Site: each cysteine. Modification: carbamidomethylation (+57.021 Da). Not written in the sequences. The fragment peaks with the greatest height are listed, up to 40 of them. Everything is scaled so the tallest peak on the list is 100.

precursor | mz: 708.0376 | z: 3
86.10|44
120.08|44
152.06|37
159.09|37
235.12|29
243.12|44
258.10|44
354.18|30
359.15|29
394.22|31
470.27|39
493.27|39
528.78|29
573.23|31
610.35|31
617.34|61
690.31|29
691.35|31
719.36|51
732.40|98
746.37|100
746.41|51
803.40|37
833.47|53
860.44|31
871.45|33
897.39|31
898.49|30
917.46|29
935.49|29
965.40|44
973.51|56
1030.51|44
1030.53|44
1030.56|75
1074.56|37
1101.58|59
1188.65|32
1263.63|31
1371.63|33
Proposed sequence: GDPHVLLTTSAGNIELELDK
Reliability: high
Formula: C92H152N24O33; Matched intensity: 29%; Bonds covered: 7 of 19; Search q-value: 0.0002; From protein: Peptidyl-prolyl cis-trans isomerase A (ppiA, P0AFL5); Taxon: Escherichia coli; Observed mass: 2121.091 Da; Residues whose order the peaks leave open: G1-L7, T9-S10, I14-E15, L16-K20
Annotated peaks:
y5	617.34
y8	973.51
y9	1030.53
y10	1101.58
b7	732.40
b8	833.47
b13	1263.63
b11-H2O	1074.56
imm(L/I)	86.10

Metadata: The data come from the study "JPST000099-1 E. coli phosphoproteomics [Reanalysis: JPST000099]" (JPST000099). Sample source (organism): Escherichia coli. Conditions of this sample: extract: phosphopeptide enrichment. The peptides result from digestion with trypsin. The instrument was TripleTOF 5600.